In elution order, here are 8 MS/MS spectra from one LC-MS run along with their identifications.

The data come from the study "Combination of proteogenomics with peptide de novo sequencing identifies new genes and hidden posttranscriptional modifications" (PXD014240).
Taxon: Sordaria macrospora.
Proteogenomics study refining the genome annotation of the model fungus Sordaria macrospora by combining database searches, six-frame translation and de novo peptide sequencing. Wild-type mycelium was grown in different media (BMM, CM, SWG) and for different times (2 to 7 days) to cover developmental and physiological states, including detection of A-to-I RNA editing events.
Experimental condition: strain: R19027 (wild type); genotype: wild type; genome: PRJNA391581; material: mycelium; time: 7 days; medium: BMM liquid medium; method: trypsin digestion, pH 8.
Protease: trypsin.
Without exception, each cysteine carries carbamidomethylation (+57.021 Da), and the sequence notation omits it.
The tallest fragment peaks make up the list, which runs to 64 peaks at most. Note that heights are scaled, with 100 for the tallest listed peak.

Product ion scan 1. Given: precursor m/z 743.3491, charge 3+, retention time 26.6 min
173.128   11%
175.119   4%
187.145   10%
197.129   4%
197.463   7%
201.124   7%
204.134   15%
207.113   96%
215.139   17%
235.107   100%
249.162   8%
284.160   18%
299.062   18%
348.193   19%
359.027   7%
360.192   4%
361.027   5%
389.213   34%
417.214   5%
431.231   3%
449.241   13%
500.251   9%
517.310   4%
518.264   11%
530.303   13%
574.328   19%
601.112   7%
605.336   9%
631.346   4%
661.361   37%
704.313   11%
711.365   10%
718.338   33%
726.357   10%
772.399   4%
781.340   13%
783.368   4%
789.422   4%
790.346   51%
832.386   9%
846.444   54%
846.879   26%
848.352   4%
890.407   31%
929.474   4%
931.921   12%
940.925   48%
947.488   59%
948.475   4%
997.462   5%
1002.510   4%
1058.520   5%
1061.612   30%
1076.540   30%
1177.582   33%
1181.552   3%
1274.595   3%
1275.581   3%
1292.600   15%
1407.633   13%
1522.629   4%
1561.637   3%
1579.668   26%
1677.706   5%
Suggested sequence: AYITSLGDDDTETGQSGKGQGK
Probability correct: 99%
Monoisotopic mass: 2227.0240 Da; Measured neutral mass: 2227.025 Da
Fragment assignments:
204.13	y2+ +GK
389.21	y4+ +GQ
517.31	y5+ +K
574.33	y6+ +G
661.36	y7+ +S
789.42	y8+ +Q
846.44	y9+ +G
947.49	y10+ +T
1076.54	y11+ +E
1177.58	y12+ +T
1292.60	y13+ +D
1407.63	y14+ +D
704.31	y14++
1579.67	y16+ +GD
790.35	y16++
846.88	y17++ +L
890.41	y18++ +S
940.93	y19++ +T
997.46	y20++ +I
235.11	b2+ +AY
348.19	b3+ +I
449.24	b4+ +T
772.40	y8-NH3+
929.47	y10-H2O+
1058.52	y11-H2O+
1274.60	y13-H2O+
1275.58	y13-NH3+
781.34	y16-H2O++
931.92	y19-H2O++
431.23	b4-H2O+
518.26	b5-H2O+
631.35	b6-H2O+
207.11	a2+
173.13	internal SL-CO
187.15	internal IT-CO
197.13	internal IT-H2O
201.12	internal SL
215.14	internal IT

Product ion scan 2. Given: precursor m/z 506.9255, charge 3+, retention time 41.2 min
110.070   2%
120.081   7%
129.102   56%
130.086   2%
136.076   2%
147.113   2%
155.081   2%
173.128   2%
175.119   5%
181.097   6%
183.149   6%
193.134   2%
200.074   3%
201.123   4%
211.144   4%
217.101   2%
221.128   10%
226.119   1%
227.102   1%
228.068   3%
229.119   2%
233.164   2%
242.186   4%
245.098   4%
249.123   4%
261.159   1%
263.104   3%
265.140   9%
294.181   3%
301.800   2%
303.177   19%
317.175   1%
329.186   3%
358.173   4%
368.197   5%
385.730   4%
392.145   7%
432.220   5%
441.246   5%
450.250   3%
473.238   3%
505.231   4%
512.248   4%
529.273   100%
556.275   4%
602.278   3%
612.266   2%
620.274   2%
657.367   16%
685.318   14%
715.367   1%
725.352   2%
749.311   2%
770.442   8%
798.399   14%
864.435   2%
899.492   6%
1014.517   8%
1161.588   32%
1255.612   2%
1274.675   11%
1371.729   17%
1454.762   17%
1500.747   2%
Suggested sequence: M[+15.9949]PLFDELKPEQR
Probability correct: 99%
Monoisotopic mass: 1517.7548 Da; Measured neutral mass: 1517.755 Da
Fragment assignments:
175.12	y1+ +R
303.18	y2+ +Q
432.22	y3+ +E
529.27	y4+ +P
265.14	y4++
657.37	y5+ +K
329.19	y5++
385.73	y6++ +L
899.49	y7+ +E
450.25	y7++
1014.52	y8+ +D
1161.59	y9+ +F
1274.68	y10+ +L
1371.73	y11+ +P
245.10	b2+ +M[+15.9949]P
620.27	b5+ +LFD
749.31	b6+ +E
512.25	y4-NH3+
441.25	y7-H2O++
181.10	b2-CH4SO+
294.18	b3-CH4SO+
556.28	b5-CH4SO+
685.32	b6-CH4SO+
798.40	b7-CH4SO+
217.10	a2+
183.15	internal PL-CO
211.14	internal PL
227.10	internal PE
233.16	internal LF-CO
242.19	internal LK
261.16	internal LF
263.10	internal FD
392.15	internal FDE
473.24	internal PLFD
505.23	internal LFDE
602.28	internal PLFDE
715.37	internal PLFDEL
120.08	immonium F

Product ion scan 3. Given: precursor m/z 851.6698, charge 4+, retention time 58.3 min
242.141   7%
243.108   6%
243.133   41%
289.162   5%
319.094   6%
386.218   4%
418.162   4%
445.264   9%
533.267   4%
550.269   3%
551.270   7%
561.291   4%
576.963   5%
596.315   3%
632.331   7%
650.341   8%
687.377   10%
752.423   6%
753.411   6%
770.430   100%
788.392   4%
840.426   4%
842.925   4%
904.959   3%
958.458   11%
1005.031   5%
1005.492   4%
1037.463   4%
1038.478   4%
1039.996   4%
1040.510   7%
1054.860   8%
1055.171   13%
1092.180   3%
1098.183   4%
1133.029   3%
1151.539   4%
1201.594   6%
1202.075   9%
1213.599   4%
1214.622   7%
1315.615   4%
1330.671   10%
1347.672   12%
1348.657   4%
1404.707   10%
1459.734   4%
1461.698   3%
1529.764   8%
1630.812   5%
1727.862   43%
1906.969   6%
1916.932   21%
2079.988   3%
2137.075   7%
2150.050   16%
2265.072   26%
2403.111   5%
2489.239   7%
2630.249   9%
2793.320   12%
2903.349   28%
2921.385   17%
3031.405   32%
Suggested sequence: IELQQYNLHDAYSTPTAQGSSITDPLDNRR
Probability correct: 90%
Monoisotopic mass: 3402.6440 Da; Measured neutral mass: 3402.650 Da
Fragment assignments:
445.26	y3+ +NRR
770.43	y6+ +PLD
1330.67	y12+
1529.76	y14+ +AQ
1630.81	y15+ +T
1727.86	y16+ +P
1040.00	y19++ +YST
2150.05	y20+ +A
2265.07	y21+ +D
1133.03	y21++
243.13	b2+ +IE
752.42	y6-H2O+
2903.35	y26-NH3+
3031.41	y27-NH3+
561.29	b9-H2O++
533.27	internal LQQY
596.32	internal PLDNR

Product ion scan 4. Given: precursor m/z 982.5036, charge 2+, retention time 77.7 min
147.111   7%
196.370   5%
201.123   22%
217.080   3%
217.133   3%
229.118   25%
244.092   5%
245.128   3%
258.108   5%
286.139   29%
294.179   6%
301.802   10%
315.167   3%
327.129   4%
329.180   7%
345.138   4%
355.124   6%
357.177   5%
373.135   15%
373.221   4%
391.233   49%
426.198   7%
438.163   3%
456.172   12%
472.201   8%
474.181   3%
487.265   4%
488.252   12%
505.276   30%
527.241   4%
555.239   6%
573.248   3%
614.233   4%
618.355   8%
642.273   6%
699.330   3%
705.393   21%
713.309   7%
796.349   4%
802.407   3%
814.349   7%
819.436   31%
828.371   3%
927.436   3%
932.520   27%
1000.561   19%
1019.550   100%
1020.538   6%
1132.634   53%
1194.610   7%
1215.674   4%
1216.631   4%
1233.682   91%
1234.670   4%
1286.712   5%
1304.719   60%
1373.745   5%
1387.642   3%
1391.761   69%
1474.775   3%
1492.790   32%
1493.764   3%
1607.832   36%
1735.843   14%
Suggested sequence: VEGADTSATLSLNSLNPFK
Probability correct: 99%
Monoisotopic mass: 1962.9898 Da; Measured neutral mass: 1962.993 Da
Fragment assignments:
147.11	y1+ +K
294.18	y2+ +F
391.23	y3+ +P
505.28	y4+ +N
618.36	y5+ +L
705.39	y6+ +S
819.44	y7+ +N
932.52	y8+ +L
1019.55	y9+ +S
1132.63	y10+ +L
1233.68	y11+ +T
1304.72	y12+ +A
1391.76	y13+ +S
1492.79	y14+ +T
1607.83	y15+ +D
229.12	b2+ +VE
286.14	b3+ +G
357.18	b4+ +A
472.20	b5+ +D
573.25	b6+ +T
373.22	y3-H2O+
487.27	y4-H2O+
488.25	y4-NH3+
802.41	y7-NH3+
1215.67	y11-H2O+
1286.71	y12-H2O+
1373.75	y13-H2O+
1474.78	y14-H2O+
555.24	b6-H2O+
642.27	b7-H2O+
713.31	b8-H2O+
814.35	b9-H2O+
927.44	b10-H2O+
201.12	a2+
329.18	a4+
217.08	internal DT
217.13	internal PF-CO
244.09	internal GAD
245.13	internal PF
258.11	internal EGA
315.17	internal SLN
345.14	internal GADT
373.14	internal EGAD

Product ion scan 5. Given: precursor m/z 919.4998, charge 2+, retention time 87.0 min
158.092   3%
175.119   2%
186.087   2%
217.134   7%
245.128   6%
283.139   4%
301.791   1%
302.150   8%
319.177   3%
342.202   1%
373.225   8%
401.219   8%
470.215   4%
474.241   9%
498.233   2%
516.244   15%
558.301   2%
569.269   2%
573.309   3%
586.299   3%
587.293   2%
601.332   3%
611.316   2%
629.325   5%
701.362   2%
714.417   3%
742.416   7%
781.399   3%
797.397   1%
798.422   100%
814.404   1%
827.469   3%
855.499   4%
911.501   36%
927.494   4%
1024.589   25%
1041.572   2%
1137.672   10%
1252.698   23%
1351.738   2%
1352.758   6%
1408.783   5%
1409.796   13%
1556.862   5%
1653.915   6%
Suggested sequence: NAPFGVDLLLPQVGGNAR
Probability correct: 99%
Monoisotopic mass: 1836.9846 Da; Measured neutral mass: 1836.985 Da
Fragment assignments:
175.12	y1+ +R
474.24	y5+
573.31	y6+ +V
701.36	y7+ +Q
798.42	y8+ +P
911.50	y9+ +L
1024.59	y10+ +L
1137.67	y11+ +L
1252.70	y12+ +D
1408.78	y14+ +GV
186.09	b2+ +NA
283.14	b3+ +P
586.30	b6+ +FGV
814.40	b8+ +DL
927.49	b9+ +L
781.40	y8-NH3+
569.27	b6-NH3+
158.09	a2+
558.30	a6+
217.13	internal PF-CO
245.13	internal PF
302.15	internal PFG
342.20	internal DLL
401.22	internal PFGV
516.24	internal PFGVD
629.33	internal PFGVDL

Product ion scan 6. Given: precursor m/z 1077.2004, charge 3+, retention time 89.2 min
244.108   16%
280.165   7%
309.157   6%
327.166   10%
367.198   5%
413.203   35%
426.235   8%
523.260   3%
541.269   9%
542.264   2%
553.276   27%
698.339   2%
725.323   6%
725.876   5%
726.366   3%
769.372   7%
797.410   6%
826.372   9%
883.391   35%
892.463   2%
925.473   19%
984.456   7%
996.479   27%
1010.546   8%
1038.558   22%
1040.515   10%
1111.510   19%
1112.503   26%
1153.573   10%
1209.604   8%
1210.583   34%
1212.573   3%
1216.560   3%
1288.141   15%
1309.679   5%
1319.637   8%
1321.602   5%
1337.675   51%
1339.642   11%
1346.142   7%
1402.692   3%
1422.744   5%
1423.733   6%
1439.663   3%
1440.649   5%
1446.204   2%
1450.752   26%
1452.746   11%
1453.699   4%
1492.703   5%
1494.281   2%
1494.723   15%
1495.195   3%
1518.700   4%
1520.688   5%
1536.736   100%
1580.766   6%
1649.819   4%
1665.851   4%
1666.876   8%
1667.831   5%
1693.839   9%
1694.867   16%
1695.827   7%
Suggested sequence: GWPSIDPSLRDEVQIPTQVDLGTGDWGYK
Probability correct: 90%
Monoisotopic mass: 3228.5728 Da; Measured neutral mass: 3228.579 Da
Fragment assignments:
367.20	y3+ +GYK
553.28	y4+ +W
725.32	y6+ +GD
826.37	y7+ +T
883.39	y8+ +G
996.48	y9+ +L
1111.51	y10+ +D
1210.58	y11+ +V
1439.66	y13+ +TQ
1536.74	y14+ +P
1649.82	y15+ +I
244.11	b2+ +GW
541.27	b5+ +PSI
1580.77	b14+
1693.84	b15+ +I
1321.60	y12-NH3+
1518.70	y14-H2O+
523.26	b5-H2O+
1665.85	a15+
309.16	internal PTQ-H2O
327.17	internal PTQ
413.20	internal PSID
426.24	internal PTQV

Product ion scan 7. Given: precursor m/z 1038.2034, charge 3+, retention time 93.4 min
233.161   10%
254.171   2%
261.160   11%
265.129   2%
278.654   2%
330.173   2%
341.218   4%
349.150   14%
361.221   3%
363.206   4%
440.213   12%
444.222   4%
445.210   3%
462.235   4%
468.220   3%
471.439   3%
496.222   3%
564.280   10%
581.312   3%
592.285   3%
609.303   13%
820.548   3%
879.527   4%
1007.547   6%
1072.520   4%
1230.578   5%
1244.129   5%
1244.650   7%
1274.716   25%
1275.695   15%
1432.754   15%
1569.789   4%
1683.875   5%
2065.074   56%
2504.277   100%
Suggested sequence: LFSNFPGGLDPANVNHGTPGIFTVGELVSR
Probability correct: 90%
Monoisotopic mass: 3111.5778 Da; Measured neutral mass: 3111.588 Da
Fragment assignments:
361.22	y3+ +VSR
1007.55	y9+
1274.72	y12+ +PGI
1432.75	y14+ +GT
1683.88	y16+ +NH
2065.07	y20+
2504.28	y25+
261.16	b2+ +LF
462.24	b4+ +SN
609.30	b5+ +F
1244.13	y25-NH3++
444.22	b4-H2O+
445.21	b4-NH3+
592.29	b5-NH3+
233.16	a2+
349.15	internal FSN
440.21	internal PGGLD
496.22	internal FSNF

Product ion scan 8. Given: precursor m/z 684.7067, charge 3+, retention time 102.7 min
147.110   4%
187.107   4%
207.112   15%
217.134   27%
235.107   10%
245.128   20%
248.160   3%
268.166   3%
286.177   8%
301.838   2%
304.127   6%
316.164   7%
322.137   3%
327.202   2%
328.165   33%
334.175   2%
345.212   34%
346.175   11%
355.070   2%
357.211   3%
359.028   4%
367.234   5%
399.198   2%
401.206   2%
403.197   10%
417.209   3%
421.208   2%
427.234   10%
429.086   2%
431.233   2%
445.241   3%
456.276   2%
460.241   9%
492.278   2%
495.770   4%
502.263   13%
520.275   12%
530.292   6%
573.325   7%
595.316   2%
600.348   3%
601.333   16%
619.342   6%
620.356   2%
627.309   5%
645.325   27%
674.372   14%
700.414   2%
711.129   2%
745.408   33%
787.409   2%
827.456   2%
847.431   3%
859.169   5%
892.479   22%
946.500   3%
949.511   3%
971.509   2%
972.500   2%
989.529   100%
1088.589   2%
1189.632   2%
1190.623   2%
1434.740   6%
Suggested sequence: YASVVVPFTVPFATLDPTK
Probability correct: 99%
Monoisotopic mass: 2051.0979 Da; Measured neutral mass: 2051.098 Da
Fragment assignments:
248.16	y2+ +TK
345.21	y3+ +P
460.24	y4+ +D
573.33	y5+ +L
674.37	y6+ +T
745.41	y7+ +A
892.48	y8+ +F
989.53	y9+ +P
1088.59	y10+ +V
1189.63	y11+ +T
595.32	y11++
235.11	b2+ +YA
322.14	b3+ +S
421.21	b4+ +V
520.28	b5+ +V
619.34	b6+ +V
327.20	y3-H2O+
971.51	y9-H2O+
972.50	y9-NH3+
304.13	b3-H2O+
403.20	b4-H2O+
502.26	b5-H2O+
601.33	b6-H2O+
946.50	b9-H2O+
207.11	a2+
492.28	a5+
187.11	internal SV
217.13	internal PF-CO
245.13	internal PF
268.17	internal SVV-H2O
286.18	internal SVV
316.16	internal PFA
328.17	internal PFT-H2O
346.18	internal PFT
357.21	internal ASVV
417.21	internal PFAT
445.24	internal VPFT
530.29	internal PFATL
645.33	internal PFATLD